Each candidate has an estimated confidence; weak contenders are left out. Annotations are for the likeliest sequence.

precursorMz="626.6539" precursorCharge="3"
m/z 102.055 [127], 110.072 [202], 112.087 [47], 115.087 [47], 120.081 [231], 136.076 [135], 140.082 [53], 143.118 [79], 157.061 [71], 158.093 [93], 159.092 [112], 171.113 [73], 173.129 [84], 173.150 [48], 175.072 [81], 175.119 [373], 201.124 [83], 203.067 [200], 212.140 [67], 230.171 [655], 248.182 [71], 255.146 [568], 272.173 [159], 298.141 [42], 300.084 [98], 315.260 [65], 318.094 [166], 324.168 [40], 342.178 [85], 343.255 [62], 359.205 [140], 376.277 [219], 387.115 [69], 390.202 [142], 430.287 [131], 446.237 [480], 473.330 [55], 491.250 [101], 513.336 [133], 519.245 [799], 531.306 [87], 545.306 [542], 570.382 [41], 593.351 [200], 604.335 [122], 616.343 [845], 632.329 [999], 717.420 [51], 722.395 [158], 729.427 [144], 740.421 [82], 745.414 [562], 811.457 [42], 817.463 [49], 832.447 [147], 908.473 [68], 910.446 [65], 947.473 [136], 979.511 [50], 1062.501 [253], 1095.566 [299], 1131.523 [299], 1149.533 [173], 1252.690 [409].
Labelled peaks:
- 102.055: imm(E)
- 112.087: imm(R-NH3)
- 143.118: internal AV-CO
- 157.061: internal SS-H2O
- 158.093: y(1)-NH3
- 171.113: internal AV
- 173.129: internal LS-CO
- 175.072: internal SS
- 175.119: y(1)
- 201.124: internal LS
- 203.067: internal SD
- 230.171: tag ion
- 255.146: y(2)-NH3
- 272.173: y(2)
- 300.084: internal SDD-H2O
- 318.094: internal SDD
- 342.178: y(3)-NH3
- 359.205: y(3)
- 390.202: b(1)
- 446.237: y(4)
- 491.250: a(2)
- 519.245: b(2)
- 545.306: y(5)
- 604.335: a(3)
- 616.343: y(6)
- 632.329: b(3)
- 717.420: a(4)
- 729.427: y(7)
- 745.414: b(4)
- 832.447: b(5)
- 947.473: b(6)
- 1062.501: b(7)
- 1131.523: b(8)-H2O
- 1149.533: b(8)
Proposed sequence: [+229.1629]-C[+57.0215]ELLSDDSLAVSSPR
Est. probability: 99%
Other contenders: none
Chemical formula: C75[13C]4H133N20[15N]O29S
Calculated mass: 1876.9403 Da
Share of listed intensity explained: 73%
Stretches of unproven order: none

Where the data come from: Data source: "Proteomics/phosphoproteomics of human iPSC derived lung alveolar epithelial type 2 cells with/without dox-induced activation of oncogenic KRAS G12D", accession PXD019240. Biological source: Homo sapiens. Sample conditions: strain: iPSC line with NKX2-1 GFP and SFTPC tdTomato reporters; material: iPSC-derived alveolar epithelial type 2 cells; genotype: doxycycline-inducible KRAS G12D in AAVS1; extract: whole proteome; tmt mix: doxycycline vs vehicle. Digestion enzyme: trypsin. Recorded on Q Exactive HF-X. Multiply charged fragments may be listed at their singly charged m/z, since the data were charge-deconvoluted.